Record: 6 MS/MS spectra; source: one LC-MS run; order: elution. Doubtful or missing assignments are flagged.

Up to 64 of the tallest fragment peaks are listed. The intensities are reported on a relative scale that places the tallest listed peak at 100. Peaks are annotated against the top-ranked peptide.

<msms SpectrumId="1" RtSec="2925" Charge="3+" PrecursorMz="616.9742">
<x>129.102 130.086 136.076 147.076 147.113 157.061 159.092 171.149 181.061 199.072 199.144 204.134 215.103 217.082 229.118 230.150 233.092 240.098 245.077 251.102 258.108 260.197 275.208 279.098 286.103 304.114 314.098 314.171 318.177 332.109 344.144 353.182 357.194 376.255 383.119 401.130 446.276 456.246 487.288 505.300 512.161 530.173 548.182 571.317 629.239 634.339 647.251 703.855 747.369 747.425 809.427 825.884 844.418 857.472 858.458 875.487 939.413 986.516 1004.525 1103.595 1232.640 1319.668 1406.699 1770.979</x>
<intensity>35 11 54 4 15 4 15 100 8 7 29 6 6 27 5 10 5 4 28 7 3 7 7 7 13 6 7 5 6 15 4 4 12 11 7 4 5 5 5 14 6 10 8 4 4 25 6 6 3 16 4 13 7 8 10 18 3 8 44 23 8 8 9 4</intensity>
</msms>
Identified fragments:
147.113	y1
275.208	y2
376.255	y3
505.300	y4
634.339	y5
747.425	y6
875.487	y7
1004.525	y8
1103.595	y9
1232.640	y10
1319.668	y11
1406.699	y12
703.855	y12(2+)
825.884	y14(2+)
199.144	b2
314.171	b3
129.102	y1-H2O
130.086	y1-NH3
487.288	y4-H2O
857.472	y7-H2O
858.458	y7-NH3
986.516	y8-H2O
171.149	a2
199.072	int. ES-H2O
215.103	int. VD
217.082	int. ES
229.118	int. EV
230.150	int. TK
240.098	int. EQ-H2O
245.077	int. DE
258.108	int. EQ
286.103	int. ESS-H2O
304.114	int. ESS
314.098	int. DES-H2O
332.109	int. DES
344.144	int. VDE
Matches:
1) VVDESSEVEQIEETKK (0.99)
Modified residues: none; Molecular formula: C77H129N19O33; Share of listed intensity explained: 72%; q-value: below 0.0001; Protein's organism: Dicentrarchus labrax

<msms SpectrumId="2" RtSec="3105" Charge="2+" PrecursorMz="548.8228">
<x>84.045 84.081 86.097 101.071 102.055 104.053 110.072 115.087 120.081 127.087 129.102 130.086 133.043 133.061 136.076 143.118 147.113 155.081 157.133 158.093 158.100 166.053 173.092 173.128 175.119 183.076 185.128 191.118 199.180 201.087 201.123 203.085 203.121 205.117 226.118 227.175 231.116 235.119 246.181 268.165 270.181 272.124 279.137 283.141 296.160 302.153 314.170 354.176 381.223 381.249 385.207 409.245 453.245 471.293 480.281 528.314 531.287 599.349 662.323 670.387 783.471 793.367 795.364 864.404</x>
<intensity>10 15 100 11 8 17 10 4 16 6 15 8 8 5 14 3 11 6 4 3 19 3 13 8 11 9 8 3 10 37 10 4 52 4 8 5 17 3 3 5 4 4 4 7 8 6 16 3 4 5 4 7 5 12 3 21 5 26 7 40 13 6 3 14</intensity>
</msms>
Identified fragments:
147.113	y1
246.181	y2
471.293	y4
528.314	y5
599.349	y6
670.387	y7
783.471	y8
201.087	b2
314.170	b3
129.102	y1-H2O
130.086	y1-NH3
183.076	b2-H2O
296.160	b3-H2O
409.245	b4-H2O
480.281	b5-H2O
102.055	a1
173.092	a2
127.087	int. GP-CO
155.081	int. GP
157.133	int. AL-CO
185.128	int. AL
199.180	int. LL-CO
226.118	int. PQ
227.175	int. LL
283.141	int. GPQ
354.176	int. AGPQ
84.045	imm E-H2O
84.081	imm K-NH3
86.097	imm L/I
101.071	imm Q
Matches:
1) EALLAAGPQVK (0.99)
Modified residues: none; Molecular formula: C49H85N13O15; Share of listed intensity explained: 61%; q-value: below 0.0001; Protein's organism: Dicentrarchus labrax
Further peaks fit a co-eluting peptide: MVAMMVQER/2 at m/z 547.76, with y1 175.119, b2 231.116, b3 302.153, y4 531.287, y6 793.367, y7 864.404

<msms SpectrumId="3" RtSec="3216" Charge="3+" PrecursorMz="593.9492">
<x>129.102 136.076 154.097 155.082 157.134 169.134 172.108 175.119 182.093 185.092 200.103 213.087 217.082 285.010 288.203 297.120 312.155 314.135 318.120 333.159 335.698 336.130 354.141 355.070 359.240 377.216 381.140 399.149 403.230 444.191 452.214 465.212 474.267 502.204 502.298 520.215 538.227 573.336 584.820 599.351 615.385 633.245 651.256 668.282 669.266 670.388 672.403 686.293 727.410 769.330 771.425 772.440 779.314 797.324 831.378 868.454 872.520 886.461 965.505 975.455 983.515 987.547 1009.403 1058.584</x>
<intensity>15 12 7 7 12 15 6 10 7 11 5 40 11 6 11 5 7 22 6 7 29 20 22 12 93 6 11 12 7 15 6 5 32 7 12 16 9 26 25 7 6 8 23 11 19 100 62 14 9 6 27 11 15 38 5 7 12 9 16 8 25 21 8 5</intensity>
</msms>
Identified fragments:
359.240	y3
474.267	y4
573.336	y5
670.388	y6
335.698	y6(2+)
886.461	y8
983.515	y9
217.082	b2
354.141	b3
538.227	b5
669.266	b6
797.324	b7
1009.403	b9
377.216	y7-H2O(2+)
868.454	y8-H2O
965.505	y9-H2O
336.130	b3-H2O
520.215	b5-H2O
651.256	b6-H2O
779.314	b7-H2O
769.330	a7
185.092	int. PS
213.087	int. PD
312.155	int. PVD
314.135	int. PDT
444.191	int. PSMQ
Matches:
1) ESHPSMQPDTPVDLRA (0.99)
Modified residues: none; Molecular formula: C74H118N22O27S; Share of listed intensity explained: 59%; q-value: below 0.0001; Protein's organism: Dicentrarchus labrax

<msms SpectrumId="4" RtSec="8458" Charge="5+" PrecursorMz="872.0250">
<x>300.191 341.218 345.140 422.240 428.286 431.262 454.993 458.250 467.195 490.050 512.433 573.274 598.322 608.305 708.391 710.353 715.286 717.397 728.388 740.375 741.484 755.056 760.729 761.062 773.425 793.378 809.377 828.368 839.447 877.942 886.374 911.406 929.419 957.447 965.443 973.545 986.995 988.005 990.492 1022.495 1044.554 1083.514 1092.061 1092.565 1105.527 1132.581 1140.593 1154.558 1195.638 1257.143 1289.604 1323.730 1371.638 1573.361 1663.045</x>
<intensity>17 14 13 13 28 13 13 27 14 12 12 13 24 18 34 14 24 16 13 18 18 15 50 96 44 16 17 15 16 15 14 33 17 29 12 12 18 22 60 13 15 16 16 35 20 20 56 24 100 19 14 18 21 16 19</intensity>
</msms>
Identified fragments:
458.250	y3
708.391	y5
1195.638	y9
598.322	y9(2+)
1323.730	y10
986.995	y16(2+)
1092.061	y18(2+)
1140.593	y19(2+)
760.729	y19(3+)
886.374	b7-H2O
422.240	int. PPIN
608.305	int. PPINGE
715.286	int. PHGYME
761.062	y19(3+) isotope
1092.565	y18(2+) isotope
Matches:
1) FNYSQTYIPHGYMELTMPPINGEFAMKPNYLHIWPR (0.60)

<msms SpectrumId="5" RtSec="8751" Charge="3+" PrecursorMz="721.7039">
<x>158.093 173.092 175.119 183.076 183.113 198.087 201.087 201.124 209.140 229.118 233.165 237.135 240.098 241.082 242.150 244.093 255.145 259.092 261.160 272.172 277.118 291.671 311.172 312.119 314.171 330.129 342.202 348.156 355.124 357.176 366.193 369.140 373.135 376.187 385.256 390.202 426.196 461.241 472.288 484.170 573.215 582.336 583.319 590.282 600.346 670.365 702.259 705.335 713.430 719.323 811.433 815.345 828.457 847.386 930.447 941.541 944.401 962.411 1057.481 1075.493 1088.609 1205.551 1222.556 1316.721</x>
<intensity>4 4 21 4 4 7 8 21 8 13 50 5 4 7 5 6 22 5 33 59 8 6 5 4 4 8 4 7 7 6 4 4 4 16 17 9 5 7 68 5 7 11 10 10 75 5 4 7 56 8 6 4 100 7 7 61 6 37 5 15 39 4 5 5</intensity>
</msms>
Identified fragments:
175.119	y1
272.172	y2
385.256	y3
472.288	y4
600.346	y5
713.430	y6
828.457	y7
941.541	y8
1088.609	y9
1316.721	y11
261.160	b2
390.202	b3
461.241	b4
590.282	b5
719.323	b6
847.386	b7
962.411	b8
1075.493	b9
1222.556	b10
158.093	y1-NH3
255.145	y2-NH3
582.336	y5-H2O
583.319	y5-NH3
291.671	y5-H2O(2+)
811.433	y7-NH3
944.401	b8-H2O
1057.481	b9-H2O
233.165	a2
173.092	int. EA-CO
183.076	int. EA-H2O
183.113	int. SL-H2O
201.087	int. EA
201.124	int. SL
229.118	int. DL
241.082	int. EE-H2O
242.150	int. IQ
244.093	int. QD
259.092	int. EE
277.118	int. FE
312.119	int. EAE-H2O
330.129	int. EAE
342.202	int. LDI
348.156	int. FEA
355.124	int. EQD-H2O
357.176	int. QDL
373.135	int. EQD
376.187	int. DLF
Matches:
1) LFEAEEQDLFLDIQSLPR (0.99)
Modified residues: none; Molecular formula: C98H151N23O32; Share of listed intensity explained: 91%; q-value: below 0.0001; Protein's organism: Dicentrarchus labrax

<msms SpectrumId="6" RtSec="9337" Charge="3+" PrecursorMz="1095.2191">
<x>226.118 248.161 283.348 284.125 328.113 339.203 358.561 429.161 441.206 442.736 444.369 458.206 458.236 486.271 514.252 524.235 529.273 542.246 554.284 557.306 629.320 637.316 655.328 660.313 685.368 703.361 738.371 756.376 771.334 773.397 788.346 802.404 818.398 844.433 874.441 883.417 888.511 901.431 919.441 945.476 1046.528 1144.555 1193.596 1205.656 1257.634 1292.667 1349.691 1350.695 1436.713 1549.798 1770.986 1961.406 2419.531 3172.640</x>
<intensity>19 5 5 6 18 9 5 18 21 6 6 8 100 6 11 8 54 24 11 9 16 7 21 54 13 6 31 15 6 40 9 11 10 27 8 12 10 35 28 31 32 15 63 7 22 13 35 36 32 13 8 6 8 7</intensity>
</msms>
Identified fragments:
458.236	y4
529.273	y5
660.313	y6
773.397	y7
844.433	y8
945.476	y9
1046.528	y10
1193.596	y11
1292.667	y12
1349.691	y13
1436.713	y14
1549.798	y15
429.161	b4
542.246	b5
655.328	b6
756.376	b7
919.441	b8
1144.555	b10
1257.634	b11
441.206	y4-NH3
524.235	b5-H2O
637.316	b6-H2O
738.371	b7-H2O
901.431	b8-H2O
514.252	a5
226.118	int. PQ
284.125	int. PGE
328.113	int. PDD
339.203	int. PQL
486.271	int. PQLF
554.284	int. PDDIL
557.306	int. PQLFA
1350.695	y13 isotope
Matches:
1) TPDDILTYPQLFAAGMLSGVFTTAIMAPGER (0.99)
Modified residues: none; Molecular formula: C148H231N35O45S2; Share of listed intensity explained: 83%; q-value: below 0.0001

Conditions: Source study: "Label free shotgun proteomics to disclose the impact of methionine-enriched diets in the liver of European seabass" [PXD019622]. Sample origin: Dicentrarchus labrax. Recorded for this sample: material: liver; time: 85 days of feeding. Peptides were generated by digestion with trypsin. The measurements were made on Q Exactive.